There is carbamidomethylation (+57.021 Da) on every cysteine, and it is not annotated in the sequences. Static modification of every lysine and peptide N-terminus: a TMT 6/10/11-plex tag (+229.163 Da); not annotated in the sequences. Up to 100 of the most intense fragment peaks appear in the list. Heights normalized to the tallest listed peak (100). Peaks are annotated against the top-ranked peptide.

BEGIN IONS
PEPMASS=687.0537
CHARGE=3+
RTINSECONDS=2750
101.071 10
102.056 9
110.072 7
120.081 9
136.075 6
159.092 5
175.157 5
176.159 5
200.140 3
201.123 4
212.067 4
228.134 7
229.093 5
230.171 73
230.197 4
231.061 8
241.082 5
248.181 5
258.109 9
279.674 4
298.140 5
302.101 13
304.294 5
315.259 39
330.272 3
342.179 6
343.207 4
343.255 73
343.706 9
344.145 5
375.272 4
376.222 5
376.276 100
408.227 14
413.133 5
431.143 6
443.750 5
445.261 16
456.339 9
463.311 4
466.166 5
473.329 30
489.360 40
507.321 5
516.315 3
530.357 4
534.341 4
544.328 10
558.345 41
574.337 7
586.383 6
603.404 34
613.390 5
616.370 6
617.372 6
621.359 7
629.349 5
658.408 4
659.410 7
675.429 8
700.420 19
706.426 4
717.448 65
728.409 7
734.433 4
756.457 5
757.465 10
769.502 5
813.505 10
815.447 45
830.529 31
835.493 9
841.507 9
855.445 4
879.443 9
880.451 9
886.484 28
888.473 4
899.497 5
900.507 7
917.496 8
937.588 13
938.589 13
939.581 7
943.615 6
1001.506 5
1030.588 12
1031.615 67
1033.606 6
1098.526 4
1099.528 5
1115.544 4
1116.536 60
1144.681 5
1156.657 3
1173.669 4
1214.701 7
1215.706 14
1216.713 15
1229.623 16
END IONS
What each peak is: [(376.28, "y(1)+"), (489.36, "y(2)+"), (603.40, "y(3)+"), (717.45, "y(4)+"), (830.53, "y(5)+"), (943.62, "y(6)+"), (1173.67, "y(8)+"), (445.26, "b(2)+"), (558.35, "b(3)+"), (815.45, "b(5)+"), (886.48, "b(6)+"), (1001.51, "b(7)+"), (1116.54, "b(8)+"), (1229.62, "b(9)+"), (700.42, "y(4)-NH3+"), (813.51, "y(5)-NH3+"), (1098.53, "b(8)-H2O+"), (200.14, "internal-LN-CO"), (228.13, "internal-LN"), (229.09, "internal-NN"), (231.06, "internal-N[Deamidated]D"), (258.11, "internal-QE"), (302.10, "internal-AN[Deamidated]D"), (342.18, "internal-LNN"), (344.15, "internal-N[Deamidated]DI"), (431.14, "internal-EAN[Deamidated]D"), (101.07, "imm(Q)"), (102.06, "imm(E)"), (230.17, "whole tag"), (1099.53, "b(8)-H2O+ 13C")]
Sequence: NTLQEAN[Deamidated]DILNNLK
Estimated confidence: confident, 99%
Mods: deamidation on N7 | Precursor error: +1.5 ppm | Intensity explained: 52% | Bond coverage: 11 of 13 | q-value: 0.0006 | Observed mass: 2058.139 Da | Order taken from the database: N1-T2, Q4-E5

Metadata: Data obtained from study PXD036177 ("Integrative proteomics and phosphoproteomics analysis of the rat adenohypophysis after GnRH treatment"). Sample species: Rattus norvegicus. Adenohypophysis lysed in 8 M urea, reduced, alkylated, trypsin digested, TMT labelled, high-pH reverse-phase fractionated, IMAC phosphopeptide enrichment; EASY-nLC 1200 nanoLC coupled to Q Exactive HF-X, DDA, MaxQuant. Enzymatic digestion was performed using trypsin. Peptide fragmentation: HCD.